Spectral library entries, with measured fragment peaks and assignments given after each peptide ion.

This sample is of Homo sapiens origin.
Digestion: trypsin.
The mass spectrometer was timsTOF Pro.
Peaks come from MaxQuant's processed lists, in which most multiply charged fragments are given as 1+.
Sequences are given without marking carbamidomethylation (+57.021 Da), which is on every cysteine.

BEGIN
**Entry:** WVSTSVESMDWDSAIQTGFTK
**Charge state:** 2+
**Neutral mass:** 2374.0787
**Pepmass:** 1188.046
#  m/z (Th)  INTENSITY  annotation
1  258.157  3  a2
2  310.135  1
3  312.171  2
4  356.189  2
5  360.845  2
6  373.182  3  b3
7  396.245  2
8  407.199  3
9  430.202  2
10  452.245  2  y4
11  454.249  2
12  457.229  1
13  476.246  1
14  479.226  2
15  508.225  1
16  543.254  2  b5-H2O
17  553.289  3  y5
18  561.263  3  b5
19  571.301  1
20  643.328  3
21  661.337  2
22  672.302  2
23  681.363  9  y6
24  729.327  1
25  771.378  2  b7-H2O
26  772.319  1
27  778.302  2
28  789.375  6  b7
29  791.379  3
30  794.444  2  y7
31  795.444  3
32  858.407  2  b8-H2O
33  865.481  3  y8
34  892.634  1
35  896.384  1
36  909.329  1
37  950.451  2
38  952.506  1  y9
39  953.521  3
40  984.439  1
41  1005.499  1
42  1022.950  2
43  1042.958  2
44  1045.463  2  y19 2+
45  1067.547  3  y10
46  1074.459  1
47  1074.573  2
48  1078.298  2
49  1097.375  2
50  1134.773  3
51  1158.529  1
52  1161.548  2
53  1167.508  2
54  1181.224  2
55  1182.035  1
56  1253.623  4  y11
57  1368.659  2  y12
58  1499.716  1
59  1586.708  2  y14
60  2066.811  2
61  2090.956  3
62  2357.069  21
63  2375.104  100
64  2379.139  10
END
Conf.: 99%